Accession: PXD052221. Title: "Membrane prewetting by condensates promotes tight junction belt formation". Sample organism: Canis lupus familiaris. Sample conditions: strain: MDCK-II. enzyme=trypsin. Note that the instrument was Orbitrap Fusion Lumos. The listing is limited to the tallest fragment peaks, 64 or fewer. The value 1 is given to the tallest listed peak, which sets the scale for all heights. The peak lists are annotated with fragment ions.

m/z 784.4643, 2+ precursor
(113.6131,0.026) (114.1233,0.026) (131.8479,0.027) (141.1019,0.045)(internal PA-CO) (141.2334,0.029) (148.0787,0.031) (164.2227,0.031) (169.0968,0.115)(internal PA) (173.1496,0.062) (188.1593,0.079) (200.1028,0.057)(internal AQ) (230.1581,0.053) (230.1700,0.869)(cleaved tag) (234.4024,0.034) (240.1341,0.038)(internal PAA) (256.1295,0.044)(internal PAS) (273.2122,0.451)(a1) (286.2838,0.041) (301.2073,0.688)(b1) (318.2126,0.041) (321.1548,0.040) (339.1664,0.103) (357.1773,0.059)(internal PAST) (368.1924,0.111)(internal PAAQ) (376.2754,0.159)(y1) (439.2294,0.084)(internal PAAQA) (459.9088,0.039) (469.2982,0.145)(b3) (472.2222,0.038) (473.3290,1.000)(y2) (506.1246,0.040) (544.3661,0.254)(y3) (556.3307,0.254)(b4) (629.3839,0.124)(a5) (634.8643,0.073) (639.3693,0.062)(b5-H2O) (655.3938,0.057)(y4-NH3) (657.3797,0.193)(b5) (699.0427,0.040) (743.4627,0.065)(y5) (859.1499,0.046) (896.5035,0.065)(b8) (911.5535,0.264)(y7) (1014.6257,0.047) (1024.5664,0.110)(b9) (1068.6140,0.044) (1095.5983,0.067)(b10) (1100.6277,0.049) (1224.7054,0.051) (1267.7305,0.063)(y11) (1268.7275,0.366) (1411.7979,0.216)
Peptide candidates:
- [+229.1629]-APASTPAAQAPK[+229.1629]	very high, 99%
Mods: a TMT 6/10/11-plex tag on the N-terminus and a TMT 6/10/11-plex tag on K12
Molecular formula: C64[13C]8H120N16[15N]2O20
Cleavages seen: 9 of 11
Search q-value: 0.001
Peptide ends: one end was not made by the enzyme
Order taken from the database: P2-A3, P6-A7